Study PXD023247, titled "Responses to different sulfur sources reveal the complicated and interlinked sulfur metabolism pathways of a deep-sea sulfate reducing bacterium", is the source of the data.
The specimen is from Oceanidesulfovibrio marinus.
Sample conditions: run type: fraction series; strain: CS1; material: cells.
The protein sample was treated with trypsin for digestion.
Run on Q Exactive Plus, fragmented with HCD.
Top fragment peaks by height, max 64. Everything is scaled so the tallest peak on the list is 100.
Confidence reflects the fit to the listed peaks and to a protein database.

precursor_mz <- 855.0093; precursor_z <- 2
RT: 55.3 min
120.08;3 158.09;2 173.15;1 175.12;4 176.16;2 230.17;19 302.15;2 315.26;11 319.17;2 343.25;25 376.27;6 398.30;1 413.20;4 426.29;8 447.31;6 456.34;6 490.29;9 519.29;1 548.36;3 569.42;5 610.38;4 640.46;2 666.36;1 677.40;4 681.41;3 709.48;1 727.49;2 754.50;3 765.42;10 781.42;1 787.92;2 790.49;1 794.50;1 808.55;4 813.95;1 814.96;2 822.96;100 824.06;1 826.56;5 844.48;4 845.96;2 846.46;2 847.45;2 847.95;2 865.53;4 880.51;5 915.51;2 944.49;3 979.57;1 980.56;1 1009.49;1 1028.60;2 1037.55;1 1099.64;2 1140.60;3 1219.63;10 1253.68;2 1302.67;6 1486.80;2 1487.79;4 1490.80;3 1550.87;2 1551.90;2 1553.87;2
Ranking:
- (+229.16)-LLLC(+57.02)DALAYAK(+229.16), high
PTMs: a TMT 6/10/11-plex tag on the N-terminus, carbamidomethylation on C4 and a TMT 6/10/11-plex tag on K11
Calculated monoisotopic mass: 1707.9999 Da
Bonds covered: 10 of 10
Protein's organism: Oceanidesulfovibrio marinus
Labelled peaks: 230.17 = tag ion; 315.26 = a(1); 343.25 = b(1); 376.27 = y(1); 447.31 = y(2); 456.34 = b(2); 569.42 = b(3); 610.38 = y(3); 681.41 = y(4); 794.50 = y(5); 844.48 = b(5); 865.53 = y(6); 915.51 = b(6); 980.56 = y(7); 1028.60 = b(7); 1099.64 = b(8); 1140.60 = y(8); 1253.68 = y(9)